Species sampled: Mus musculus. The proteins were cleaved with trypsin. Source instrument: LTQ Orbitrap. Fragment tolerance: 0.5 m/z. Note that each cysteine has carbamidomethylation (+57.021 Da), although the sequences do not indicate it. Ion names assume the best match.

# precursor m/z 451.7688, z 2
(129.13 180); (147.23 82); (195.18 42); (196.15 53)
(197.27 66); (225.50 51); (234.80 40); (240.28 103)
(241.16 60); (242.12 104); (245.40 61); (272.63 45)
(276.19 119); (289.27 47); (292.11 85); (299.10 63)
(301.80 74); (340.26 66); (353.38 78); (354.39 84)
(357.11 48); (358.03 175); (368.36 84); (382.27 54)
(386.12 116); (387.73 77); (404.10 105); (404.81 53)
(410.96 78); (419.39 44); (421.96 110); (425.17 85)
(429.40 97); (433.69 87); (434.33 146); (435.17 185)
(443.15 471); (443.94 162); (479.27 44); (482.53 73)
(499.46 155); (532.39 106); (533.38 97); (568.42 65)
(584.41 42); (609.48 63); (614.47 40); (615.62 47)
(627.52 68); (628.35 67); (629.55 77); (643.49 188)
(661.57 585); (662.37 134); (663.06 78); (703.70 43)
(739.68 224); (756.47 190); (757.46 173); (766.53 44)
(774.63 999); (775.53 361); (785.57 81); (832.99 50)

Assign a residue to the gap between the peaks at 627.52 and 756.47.
Between the peaks lies a gap of 128.95, matching glutamate (E), for which the residue mass is 129.04.

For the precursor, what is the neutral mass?
901.523 Da [(m/z − 1.00728) × 2].

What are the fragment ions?
y_1 +K = 147.23, y_2 +E = 276.19, y_3 +Q = 404.10, y_4 +K = 532.39, y_5 +E = 661.57, y_6 +L = 774.63, b_2 +KL = 242.12, b_4 +EK = 499.46, b_5 +Q = 627.52, b_6 +E = 756.47, y_1-H2O = 129.13, y_5-H2O = 643.49, b_3-H2O = 353.38, b_3-NH3 = 354.39, b_5-H2O = 609.48, precursor-H2O 2+ = 443.15, y_6 iso1 = 775.53

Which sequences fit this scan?
KLEKQEK, probability 90%

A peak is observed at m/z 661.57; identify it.
That peak, m/z 661.57, is y_5: the last 5 residues (EKQEK), charge 1+.

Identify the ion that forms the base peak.
m/z 774.63 represents y_6, namely the last 6 residues (LEKQEK), charge 1+.

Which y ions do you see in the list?
y1, y2, y3, y4, y5 and y6.

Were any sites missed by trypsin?
After K1 and K4; 2 in total.